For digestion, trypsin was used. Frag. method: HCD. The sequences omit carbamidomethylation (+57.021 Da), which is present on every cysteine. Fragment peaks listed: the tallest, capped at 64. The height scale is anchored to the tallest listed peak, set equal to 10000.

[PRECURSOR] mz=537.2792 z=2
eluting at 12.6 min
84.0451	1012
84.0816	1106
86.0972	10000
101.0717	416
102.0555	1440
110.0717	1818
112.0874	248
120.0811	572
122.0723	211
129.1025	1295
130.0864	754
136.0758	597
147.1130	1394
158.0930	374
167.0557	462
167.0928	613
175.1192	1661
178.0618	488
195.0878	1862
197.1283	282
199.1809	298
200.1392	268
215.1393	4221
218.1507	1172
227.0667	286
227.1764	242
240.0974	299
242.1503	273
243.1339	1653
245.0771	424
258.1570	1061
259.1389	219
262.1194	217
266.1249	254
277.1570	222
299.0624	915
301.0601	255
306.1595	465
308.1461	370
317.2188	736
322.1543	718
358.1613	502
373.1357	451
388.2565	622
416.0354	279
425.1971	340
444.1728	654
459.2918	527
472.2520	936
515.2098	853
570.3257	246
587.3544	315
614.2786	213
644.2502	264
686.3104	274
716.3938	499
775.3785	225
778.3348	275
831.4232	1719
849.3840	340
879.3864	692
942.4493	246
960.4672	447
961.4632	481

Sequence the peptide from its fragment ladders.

Precursor m/z 537.2792 at 2+ works out to 1072.544 Da neutral mass.

y ions read from the C-terminal end; the starting point is water plus a proton (19.018):
y1 147.1130: +128.0952 = K
y2 218.1507: +71.0377 = A
y3 317.2188: +99.0681 = V
y4 388.2565: +71.0377 = A
y5 459.2918: +71.0353 = A
y6 587.3544: +128.0626 = Q
y7 716.3938: +129.0394 = E
y8 831.4232: +115.0294 = D
y9 960.4672: +129.0440 = E
Interval from the last y ion to the full peptide (MH+): 113.08 = L/I

With a proton (1.007) as the starting point, the b ladder from the N-terminus reads:
b2 243.1339: +242.1266 = a gap that fits E + L/I, or K + N (order open)
b3 358.1613: +115.0274 = D

Answer: the peptide is LEDEQAAVAK, with calculated mass 1072.540 Da. Caveat: nothing in these steps tells L from I.

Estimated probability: 0.99
Peak annotations:
m/z 147.11: y1
m/z 218.15: y2
m/z 317.22: y3
m/z 388.26: y4
m/z 459.29: y5
m/z 587.35: y6
m/z 716.39: y7
m/z 831.42: y8
m/z 960.47: y9
m/z 243.13: b2
m/z 358.16: b3
m/z 129.10: y1-H2O
m/z 130.09: y1-NH3
m/z 200.14: y2-H2O
m/z 570.33: y6-NH3
m/z 942.45: y9-H2O
m/z 215.14: a2
m/z 227.07: int(ED-H2O)
m/z 242.15: int(AAV)
m/z 245.08: int(ED)
m/z 373.14: int(DEQ)
m/z 444.17: int(DEQA)
m/z 84.05: imm E-H2O
m/z 84.08: imm K-NH3
m/z 86.10: imm L/I
m/z 101.07: imm Q
m/z 102.06: imm E
m/z 961.46: y9 iso1